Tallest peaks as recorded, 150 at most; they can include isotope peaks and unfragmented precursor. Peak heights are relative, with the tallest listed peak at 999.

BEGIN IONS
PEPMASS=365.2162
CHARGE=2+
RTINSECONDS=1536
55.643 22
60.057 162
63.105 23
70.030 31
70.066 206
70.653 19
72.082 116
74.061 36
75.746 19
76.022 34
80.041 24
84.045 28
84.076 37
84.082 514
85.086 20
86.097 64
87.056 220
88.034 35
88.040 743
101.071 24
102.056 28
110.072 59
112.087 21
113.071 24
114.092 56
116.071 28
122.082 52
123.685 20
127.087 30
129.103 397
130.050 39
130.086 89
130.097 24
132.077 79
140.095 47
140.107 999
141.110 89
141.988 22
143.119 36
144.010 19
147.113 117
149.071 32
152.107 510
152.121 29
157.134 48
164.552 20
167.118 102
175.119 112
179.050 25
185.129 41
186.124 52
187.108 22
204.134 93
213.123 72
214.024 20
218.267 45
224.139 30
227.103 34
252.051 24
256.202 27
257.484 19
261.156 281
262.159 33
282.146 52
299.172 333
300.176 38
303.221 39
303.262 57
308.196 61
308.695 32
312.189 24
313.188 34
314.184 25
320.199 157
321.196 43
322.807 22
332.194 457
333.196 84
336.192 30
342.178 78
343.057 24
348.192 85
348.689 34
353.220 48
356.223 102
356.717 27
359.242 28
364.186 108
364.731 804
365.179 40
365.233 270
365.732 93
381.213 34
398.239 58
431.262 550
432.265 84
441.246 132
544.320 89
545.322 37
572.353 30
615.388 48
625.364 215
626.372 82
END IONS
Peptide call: NK[Propionyl]VAGGK
Chance of being right: 0.90
PTMs: propionylation on K2 | Calculated monoisotopic mass: 728.4181 Da | Mass error: -0.3 ppm | Protein: Probable ATP-dependent RNA helicase DDX47 (DDX47, Q9H0S4) | Position in protein: 442-448 | Measured neutral mass: 728.418 Da
What each peak is: 147.113 [y1 +K], 204.134 [y2 +G], 261.156 [y3 +G], 332.194 [y4 +A], 431.262 [y5 +V], 615.388 [y6 +K[Propionyl]], 308.196 [y6++], 299.172 [b2 +NK[Propionyl]], 398.239 [b3 +V], 129.103 [y1-H2O], 130.086 [y1-NH3], 186.124 [y2-H2O], 187.108 [y2-NH3], 314.184 [y4-H2O], 282.146 [b2-NH3], 381.213 [b3-NH3], 87.056 [a1], 72.082 [Imm-V], 84.082 [Imm-K-NH3], 85.086 [Imm-K-NH3 isotope], 262.159 [y3 isotope], 300.176 [b2 isotope], 308.695 [y6++ isotope], 333.196 [y4 isotope], 432.265 [y5 isotope]

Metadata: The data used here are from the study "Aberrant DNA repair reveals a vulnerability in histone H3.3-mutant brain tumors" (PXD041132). The sample under study is from Homo sapiens. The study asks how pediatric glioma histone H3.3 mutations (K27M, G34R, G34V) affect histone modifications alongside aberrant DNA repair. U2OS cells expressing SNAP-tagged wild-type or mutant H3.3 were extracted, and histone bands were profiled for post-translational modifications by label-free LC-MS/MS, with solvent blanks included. Conditions of this sample: strain: U2OS; material: cells (histone gel bands from total extract). Protein cleavage by trypsin. Precursors were fragmented using HCD; instrument: Q Exactive HF.